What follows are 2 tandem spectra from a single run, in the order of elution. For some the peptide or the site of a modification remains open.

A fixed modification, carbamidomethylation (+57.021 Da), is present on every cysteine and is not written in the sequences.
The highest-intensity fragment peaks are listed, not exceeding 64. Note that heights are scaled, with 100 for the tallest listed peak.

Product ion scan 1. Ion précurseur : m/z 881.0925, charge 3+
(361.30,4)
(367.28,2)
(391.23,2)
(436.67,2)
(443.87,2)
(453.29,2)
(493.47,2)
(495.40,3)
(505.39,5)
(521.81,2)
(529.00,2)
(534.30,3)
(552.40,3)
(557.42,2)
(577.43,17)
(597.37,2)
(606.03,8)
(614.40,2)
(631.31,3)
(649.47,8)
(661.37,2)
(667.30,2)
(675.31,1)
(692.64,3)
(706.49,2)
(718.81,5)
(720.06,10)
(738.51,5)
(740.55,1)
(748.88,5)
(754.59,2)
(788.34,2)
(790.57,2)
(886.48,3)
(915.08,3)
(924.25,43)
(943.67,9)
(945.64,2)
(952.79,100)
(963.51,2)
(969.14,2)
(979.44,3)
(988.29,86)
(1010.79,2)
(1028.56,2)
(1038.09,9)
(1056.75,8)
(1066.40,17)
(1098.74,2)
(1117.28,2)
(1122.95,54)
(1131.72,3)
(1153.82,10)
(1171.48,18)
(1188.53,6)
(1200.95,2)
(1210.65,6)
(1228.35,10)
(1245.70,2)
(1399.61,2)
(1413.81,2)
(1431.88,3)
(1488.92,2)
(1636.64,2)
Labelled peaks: nothing assigned
Suggested sequence: no reliable match

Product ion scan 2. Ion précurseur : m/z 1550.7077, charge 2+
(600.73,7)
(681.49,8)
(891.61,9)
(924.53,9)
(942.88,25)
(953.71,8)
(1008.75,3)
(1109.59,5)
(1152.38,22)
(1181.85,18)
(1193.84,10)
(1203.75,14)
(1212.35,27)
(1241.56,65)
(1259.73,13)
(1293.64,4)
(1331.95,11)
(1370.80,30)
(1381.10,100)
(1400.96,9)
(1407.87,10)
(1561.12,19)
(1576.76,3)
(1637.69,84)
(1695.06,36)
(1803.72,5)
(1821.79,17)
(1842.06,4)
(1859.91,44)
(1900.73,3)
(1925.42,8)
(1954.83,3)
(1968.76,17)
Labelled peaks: [(924.53, "y(10)-H2O"), (942.88, "y(10)"), (1203.75, "y(25)^2"), (1241.56, "y(13)"), (1370.80, "y(14)"), (1381.10, "y(29)^2"), (1561.12, "b(17)"), (1637.69, "y(17)"), (1695.06, "y(18)"), (1842.06, "b(20)-H2O"), (1859.91, "b(20)"), (1954.83, "b(21)-H2O")]
Suggested sequence: GLP(ox)GP(ox)P(ox)GAPGPQGFQGPP(ox)GEP(ox)GEP(ox)GASGPMGPR
Confidence: 0.20
Alternatives: GLP(ox)GPP(ox)GAP(ox)GPQGFQGPP(ox)GEP(ox)GEPGASGPM(ox)GPR (0.10)
The doubt is over which residue is modified.

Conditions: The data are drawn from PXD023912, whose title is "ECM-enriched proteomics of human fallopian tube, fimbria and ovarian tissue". The material is from Homo sapiens. Conditions of this sample: material: fimbria; clinical group: healthy; extract: ECM-enriched fraction. The proteins had been digested by trypsin. What were the spectra measured on? Q Exactive. Low-resolution MS/MS; allow 0.5 m/z on fragment masses.